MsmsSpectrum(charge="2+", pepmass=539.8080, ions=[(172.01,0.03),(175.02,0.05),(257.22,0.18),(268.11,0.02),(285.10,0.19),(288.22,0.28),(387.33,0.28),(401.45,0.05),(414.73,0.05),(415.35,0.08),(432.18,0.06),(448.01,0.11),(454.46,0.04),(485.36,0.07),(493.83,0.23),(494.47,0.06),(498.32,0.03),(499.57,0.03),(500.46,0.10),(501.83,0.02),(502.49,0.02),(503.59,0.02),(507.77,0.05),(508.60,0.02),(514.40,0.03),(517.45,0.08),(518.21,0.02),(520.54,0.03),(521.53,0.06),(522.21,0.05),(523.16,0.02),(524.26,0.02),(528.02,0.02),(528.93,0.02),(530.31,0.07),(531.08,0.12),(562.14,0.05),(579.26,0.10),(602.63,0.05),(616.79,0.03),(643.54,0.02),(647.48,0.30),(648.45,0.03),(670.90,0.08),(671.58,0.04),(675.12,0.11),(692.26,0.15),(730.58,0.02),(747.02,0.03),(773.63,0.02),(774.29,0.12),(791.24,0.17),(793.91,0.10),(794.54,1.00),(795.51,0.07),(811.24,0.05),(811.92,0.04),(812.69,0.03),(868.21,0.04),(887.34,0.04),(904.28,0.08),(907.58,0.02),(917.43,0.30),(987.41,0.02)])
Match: (cam)-NLM(ox)FLVLR
Chance of being right: 0.80
Could also be: other (prob. 0.20)
Fragment ions: 175.02 = y1 +R; 288.22 = y2 +L; 387.33 = y3 +V; 500.46 = y4 +L; 647.48 = y5 +F; 794.54 = y6 +M(ox); 907.58 = y7 +L; 454.46 = y7^2; 172.01 = b1 +(cam)-N; 285.10 = b2 +L; 432.18 = b3 +M(ox); 579.26 = b4 +F; 692.26 = b5 +L; 791.24 = b6 +V; 268.11 = b2-17; 415.35 = b3-17; 562.14 = b4-17; 774.29 = b6-17; 257.22 = a2; 531.08 = p-18^2; 648.45 = y5 13C; 795.51 = y6 13C

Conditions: The sample was sourced from Mus musculus. Sample details: run type: fraction series; material: bone marrow-derived macrophage conditioned medium; medium: serum-free medium; time: 24 hours culture; extract: SDS-PAGE gel slices, in-gel trypsin digest. Digest: trypsin. The spectra were recorded on LTQ Orbitrap. The fragment scans are low resolution (about ±0.5 m/z).